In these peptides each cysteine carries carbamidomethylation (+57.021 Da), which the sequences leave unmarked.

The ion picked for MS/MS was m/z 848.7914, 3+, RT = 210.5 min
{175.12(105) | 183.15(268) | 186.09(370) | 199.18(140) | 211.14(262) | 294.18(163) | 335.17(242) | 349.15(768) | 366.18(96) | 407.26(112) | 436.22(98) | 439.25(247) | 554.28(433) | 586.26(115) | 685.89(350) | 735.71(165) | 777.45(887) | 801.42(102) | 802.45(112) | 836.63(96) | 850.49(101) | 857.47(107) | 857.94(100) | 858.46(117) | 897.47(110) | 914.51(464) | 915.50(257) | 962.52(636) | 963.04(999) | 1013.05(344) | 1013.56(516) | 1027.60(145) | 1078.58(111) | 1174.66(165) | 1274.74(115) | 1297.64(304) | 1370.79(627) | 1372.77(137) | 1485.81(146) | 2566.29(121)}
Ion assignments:
* 294.18 = y2
* 407.26 = y3
* 777.45 = y7
* 914.51 = y8
* 1027.60 = y9
* 1174.66 = y10
* 1370.79 = y12
* 685.89 = y12++
* 1485.81 = y13
* 857.47 = y15++
* 962.52 = y17++
* 1013.05 = y18++
* 897.47 = y8-NH3
* 439.25 = PLLD internal
* 554.28 = PLLDD internal
* 1013.56 = y18++ iso1
Best candidate: [Carbamyl]-NAYKTPLLDDPVFIHPSSVLFK
Confidence in the match: 0.75
Other candidates: NAYK[Carbamyl]TPLLDDPVFIHPSSVLFK (prob. 0.20)
Same sequence; the site is what is uncertain.
From protein: Probable ATP-dependent RNA helicase DHX37 (DHX37, Q8IY37)
Position in protein: 953-974
Organism: Homo sapiens

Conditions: In terms of species, the sample is from Homo sapiens. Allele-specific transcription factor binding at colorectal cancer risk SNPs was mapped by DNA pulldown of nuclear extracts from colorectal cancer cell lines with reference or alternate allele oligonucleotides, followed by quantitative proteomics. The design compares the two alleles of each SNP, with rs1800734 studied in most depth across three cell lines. Digest: trypsin. Precursor fragmentation: HCD.